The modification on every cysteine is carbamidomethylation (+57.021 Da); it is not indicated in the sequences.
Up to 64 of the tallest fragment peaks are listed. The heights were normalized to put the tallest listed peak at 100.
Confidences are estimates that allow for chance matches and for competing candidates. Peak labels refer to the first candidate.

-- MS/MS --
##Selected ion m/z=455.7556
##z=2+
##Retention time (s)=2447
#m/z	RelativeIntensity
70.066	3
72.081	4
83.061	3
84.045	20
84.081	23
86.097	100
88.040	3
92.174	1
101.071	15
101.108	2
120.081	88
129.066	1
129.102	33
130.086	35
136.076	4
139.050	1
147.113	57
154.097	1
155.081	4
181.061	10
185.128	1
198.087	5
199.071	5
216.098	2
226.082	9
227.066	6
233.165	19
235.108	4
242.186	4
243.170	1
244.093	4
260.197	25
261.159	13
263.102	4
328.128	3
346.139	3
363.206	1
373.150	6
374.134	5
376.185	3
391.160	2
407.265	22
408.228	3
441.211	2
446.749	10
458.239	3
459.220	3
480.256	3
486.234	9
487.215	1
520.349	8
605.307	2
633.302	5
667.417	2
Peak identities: y1 +K at 147.113 | y2 +L at 260.197 | y3 +F at 407.265 | y4 +L at 520.349 | y5 +F at 667.417 | b2 +QD at 244.093 | b3 +F at 391.160 | y1-H2O at 129.102 | y1-NH3 at 130.086 | y2-H2O at 242.186 | y2-NH3 at 243.170 | b2-H2O at 226.082 | b2-NH3 at 227.066 | b3-H2O at 373.150 | b3-NH3 at 374.134 | b4-H2O at 486.234 | b4-NH3 at 487.215 | b5-H2O at 633.302 | a1 at 101.071 | a2 at 216.098 | precursor-H2O^2 at 446.749 | FL-CO internal at 233.165 | DF-CO internal at 235.108 | FL internal at 261.159 | DF internal at 263.102 | DFL internal at 376.185 | FLF internal at 408.228 | imm(Q-NH3) at 84.045 | imm(K-NH3) at 84.081 | imm(L/I) at 86.097 | imm(D) at 88.040 | imm(K) at 101.108 | imm(F) at 120.081
Ranking:
1) QDFLFLK (confidence 0.99)
Modifications: none | Formula: C45H67N9O11 | Theoretical neutral mass: 909.4960 Da | Precursor error: +0.7 ppm | Protein match: Aminopyrimidine aminohydrolase (VSAL_II0490, B6ERB3) | Precursor neutral mass: 909.497 Da

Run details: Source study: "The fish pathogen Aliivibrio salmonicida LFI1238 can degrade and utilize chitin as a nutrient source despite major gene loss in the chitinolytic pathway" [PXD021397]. Sample source (organism): Aliivibrio salmonicida LFI1238. The sample: strain: LFI1238; medium: minimal medium with 1% beta-chitin as sole carbon source; time: mid-exponential phase. Digest: trypsin. Which instrument and fragmentation? Q Exactive and HCD.